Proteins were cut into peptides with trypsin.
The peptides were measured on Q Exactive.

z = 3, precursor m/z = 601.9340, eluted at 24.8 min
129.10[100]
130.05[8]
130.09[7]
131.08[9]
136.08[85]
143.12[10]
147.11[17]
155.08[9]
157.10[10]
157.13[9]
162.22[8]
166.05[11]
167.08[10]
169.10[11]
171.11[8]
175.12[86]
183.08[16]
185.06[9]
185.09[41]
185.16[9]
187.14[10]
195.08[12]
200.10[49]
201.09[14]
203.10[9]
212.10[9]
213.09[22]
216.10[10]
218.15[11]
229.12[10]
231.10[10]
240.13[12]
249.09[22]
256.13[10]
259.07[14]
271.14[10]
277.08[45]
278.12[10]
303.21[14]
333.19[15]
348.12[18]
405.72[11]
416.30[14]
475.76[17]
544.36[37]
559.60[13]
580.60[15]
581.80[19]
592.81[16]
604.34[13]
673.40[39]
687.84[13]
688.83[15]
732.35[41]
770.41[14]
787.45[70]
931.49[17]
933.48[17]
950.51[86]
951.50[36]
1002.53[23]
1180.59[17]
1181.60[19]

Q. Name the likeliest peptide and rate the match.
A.
  M[Oxidation]EAEM[Oxidation]TEYNEQLKR - very high, 99%

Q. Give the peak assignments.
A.
175.12	y1
950.51	y7
136.08	immonium Y
787.45	y6
277.08	b2
673.40	y5
544.36	y4
249.09	a2
213.09	b2-CH4SO
581.80	y9-H2O^2
348.12	b3
1180.59	y9
933.48	y7-NH3
475.76	y7^2
183.08	internal-EA-H2O
580.60	p-CH4SO^3
770.41	y6-NH3
201.09	internal-EA
303.21	y2
259.07	b2-H2O
416.30	y3
231.10	internal-TE
278.12	internal-YN

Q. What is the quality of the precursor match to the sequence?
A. Theoretical m/z = 601.9344, thus error = -0.7 ppm.

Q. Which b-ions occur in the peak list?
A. b2 and b3.

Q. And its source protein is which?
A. Helicase-associated domain-containing protein (PANT1444_LOCUS8778, A0A7S0EHD0), residues 227 to 240.

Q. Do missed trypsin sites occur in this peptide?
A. The count is 1, after K13.